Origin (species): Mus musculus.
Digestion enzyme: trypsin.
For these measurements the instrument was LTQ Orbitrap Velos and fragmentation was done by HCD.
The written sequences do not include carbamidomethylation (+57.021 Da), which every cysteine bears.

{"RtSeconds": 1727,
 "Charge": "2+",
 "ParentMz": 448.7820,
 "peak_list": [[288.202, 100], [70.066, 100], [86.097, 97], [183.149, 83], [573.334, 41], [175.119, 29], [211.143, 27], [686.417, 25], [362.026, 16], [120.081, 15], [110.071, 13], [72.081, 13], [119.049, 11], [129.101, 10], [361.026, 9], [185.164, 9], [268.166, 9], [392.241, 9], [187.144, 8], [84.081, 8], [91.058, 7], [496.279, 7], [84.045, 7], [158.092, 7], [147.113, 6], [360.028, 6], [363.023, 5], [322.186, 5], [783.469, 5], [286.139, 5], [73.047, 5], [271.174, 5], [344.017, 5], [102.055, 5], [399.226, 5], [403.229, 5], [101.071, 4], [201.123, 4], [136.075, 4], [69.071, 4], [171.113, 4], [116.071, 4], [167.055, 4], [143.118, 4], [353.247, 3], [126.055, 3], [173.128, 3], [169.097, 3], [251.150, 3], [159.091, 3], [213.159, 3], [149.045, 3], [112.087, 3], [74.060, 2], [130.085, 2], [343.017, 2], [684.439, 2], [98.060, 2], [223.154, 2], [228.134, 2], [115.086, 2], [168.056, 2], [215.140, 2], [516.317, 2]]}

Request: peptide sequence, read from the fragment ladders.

Since the precursor at m/z 448.7820 has charge 2+, its neutral mass is 895.549 Da.

The y series is read from the C-terminus and starts from water plus a proton (19.018):
y1 175.119: +156.101 = R
y2 288.202: +113.083 = L/I
y3 403.229: +115.027 = D
y4 516.317: +113.088 = L/I
y5 573.334: +57.017 = G
y6 686.417: +113.083 = L/I
y7 783.469: +97.052 = P
The last y ion falls 113.09 short of MH+, which corresponds to L/I

The peptide in the match is IPLGLDLR, at 895.549 Da by calculation. These steps cannot tell L from I.

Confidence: 99%
Fragment ions:
y2: 288.20
imm. P: 70.07
imm. L/I: 86.10
a2: 183.15
y5: 573.33
y1: 175.12
b2: 211.14
y6: 686.42
int. PLG: 268.17
y7^2+: 392.24
y1-17: 158.09
y7: 783.47
int. GLD: 286.14
y2-17: 271.17
int. LGLD: 399.23
y3: 403.23
int. LG: 171.11
int. LG-28: 143.12
imm. R-17: 112.09
y4: 516.32